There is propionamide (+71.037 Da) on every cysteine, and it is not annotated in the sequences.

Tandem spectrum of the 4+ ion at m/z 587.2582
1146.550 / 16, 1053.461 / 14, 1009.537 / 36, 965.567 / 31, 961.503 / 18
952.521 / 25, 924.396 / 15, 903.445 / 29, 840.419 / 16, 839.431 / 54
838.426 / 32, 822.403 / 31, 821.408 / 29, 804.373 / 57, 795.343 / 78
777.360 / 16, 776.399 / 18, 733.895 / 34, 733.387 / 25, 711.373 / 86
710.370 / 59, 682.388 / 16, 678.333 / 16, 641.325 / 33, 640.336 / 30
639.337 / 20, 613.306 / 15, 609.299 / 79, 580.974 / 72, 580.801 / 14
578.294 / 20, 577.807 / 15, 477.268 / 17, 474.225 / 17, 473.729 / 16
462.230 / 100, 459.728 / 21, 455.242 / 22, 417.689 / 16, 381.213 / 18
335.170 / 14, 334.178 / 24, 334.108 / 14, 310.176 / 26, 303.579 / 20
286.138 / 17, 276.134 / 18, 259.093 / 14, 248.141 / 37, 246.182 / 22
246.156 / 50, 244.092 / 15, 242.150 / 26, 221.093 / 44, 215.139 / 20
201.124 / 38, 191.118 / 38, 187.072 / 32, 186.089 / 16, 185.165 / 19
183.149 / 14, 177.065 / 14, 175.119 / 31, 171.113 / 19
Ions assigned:
* 175.119 = y1
* 246.156 = y2
* 462.230 = y4
* 609.299 = y5
* 924.396 = y8
* 1053.461 = y9
* 455.242 = b4
* 641.325 = b5
* 804.373 = b6
* 903.445 = b7
* 1146.550 = b10
* 777.360 = y7-18
* 191.118 = a2
* 244.092 = int. GEG
* 286.138 = int. VGE
* 334.108 = int. EGM(ox)
Match: AFVHWYVGEGM(ox)EEGEFSEAR (99%)
Modifications: oxidation on M11 | Chemical formula: C105H144N26O34S | Calculated mass: 2345.0059 Da | Precursor mass error: -0.9 ppm | Cleavages seen: 11 of 19 | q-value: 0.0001 | Residues the ladder does not order: A1-H4, G8-G10, E13-E15, S17-E18

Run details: The sample was sourced from Bos taurus. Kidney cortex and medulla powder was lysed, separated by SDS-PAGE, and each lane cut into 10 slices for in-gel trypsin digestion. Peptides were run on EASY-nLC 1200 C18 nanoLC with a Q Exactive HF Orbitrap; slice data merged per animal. Experimental condition: strain: German Holstein; material: kidney cortex and medulla; medium: total mixed ration, 15% crude protein. Proteins were digested with trypsin. The instrument used was Q Exactive HF.